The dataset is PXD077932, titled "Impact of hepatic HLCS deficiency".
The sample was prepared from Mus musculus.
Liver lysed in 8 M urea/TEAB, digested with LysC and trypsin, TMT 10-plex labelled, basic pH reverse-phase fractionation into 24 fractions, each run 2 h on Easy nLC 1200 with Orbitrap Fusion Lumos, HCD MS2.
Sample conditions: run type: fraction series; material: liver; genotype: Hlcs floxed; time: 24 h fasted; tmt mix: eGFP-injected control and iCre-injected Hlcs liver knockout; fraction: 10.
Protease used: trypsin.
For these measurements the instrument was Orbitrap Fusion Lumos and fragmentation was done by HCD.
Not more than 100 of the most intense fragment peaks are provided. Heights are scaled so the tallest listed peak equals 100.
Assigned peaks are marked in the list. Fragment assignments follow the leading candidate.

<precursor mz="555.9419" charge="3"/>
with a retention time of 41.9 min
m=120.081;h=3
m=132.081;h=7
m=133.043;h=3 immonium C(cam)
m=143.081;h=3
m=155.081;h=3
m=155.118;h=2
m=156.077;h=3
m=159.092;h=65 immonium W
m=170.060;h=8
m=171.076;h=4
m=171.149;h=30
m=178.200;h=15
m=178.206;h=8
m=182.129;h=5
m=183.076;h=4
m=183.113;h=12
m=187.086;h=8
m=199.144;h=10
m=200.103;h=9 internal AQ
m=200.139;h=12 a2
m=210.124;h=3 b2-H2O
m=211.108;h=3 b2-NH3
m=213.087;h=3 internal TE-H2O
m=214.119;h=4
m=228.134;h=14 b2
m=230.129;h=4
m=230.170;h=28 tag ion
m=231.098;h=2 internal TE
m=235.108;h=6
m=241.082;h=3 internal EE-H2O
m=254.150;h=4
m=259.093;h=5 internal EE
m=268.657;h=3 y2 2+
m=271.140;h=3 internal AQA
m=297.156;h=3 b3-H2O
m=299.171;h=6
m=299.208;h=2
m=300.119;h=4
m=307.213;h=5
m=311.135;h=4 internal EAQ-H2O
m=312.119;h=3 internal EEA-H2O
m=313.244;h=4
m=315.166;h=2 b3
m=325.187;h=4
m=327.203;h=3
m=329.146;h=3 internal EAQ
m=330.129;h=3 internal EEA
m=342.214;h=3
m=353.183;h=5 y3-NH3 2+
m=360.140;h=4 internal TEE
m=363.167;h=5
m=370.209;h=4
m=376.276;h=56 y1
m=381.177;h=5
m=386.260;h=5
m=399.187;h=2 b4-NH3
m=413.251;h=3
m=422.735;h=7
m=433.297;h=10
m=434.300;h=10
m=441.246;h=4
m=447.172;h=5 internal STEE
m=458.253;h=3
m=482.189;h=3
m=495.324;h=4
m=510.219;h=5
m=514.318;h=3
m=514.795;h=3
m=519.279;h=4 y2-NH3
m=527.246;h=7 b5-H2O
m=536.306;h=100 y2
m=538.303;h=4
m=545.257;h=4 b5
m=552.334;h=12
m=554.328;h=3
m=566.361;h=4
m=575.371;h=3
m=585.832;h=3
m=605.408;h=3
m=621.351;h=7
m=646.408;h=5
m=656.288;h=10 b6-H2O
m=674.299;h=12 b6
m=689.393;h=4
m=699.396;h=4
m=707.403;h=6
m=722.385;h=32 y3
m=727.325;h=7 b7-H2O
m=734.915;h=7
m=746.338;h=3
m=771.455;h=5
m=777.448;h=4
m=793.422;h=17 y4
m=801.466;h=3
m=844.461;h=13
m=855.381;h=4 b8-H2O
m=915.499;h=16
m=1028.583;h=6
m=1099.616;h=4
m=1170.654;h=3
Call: QVSTEEAQAWC[Carbamidomethyl]K[TMT6plex] [near certain, 99%]
Modified residues: carbamidomethylation on C11 and a TMT 6/10/11-plex tag on K12 | Elemental formula: C68[13C]4H113N18[15N]O24S | Calculated mass: 1664.8031 Da | Precursor error: +0.5 ppm | Bonds covered: 8 of 11 | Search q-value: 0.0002 | Precursor neutral mass: 1664.804 Da | Residues whose order the peaks leave open: Q1-V2, T4-E5, A7-Q8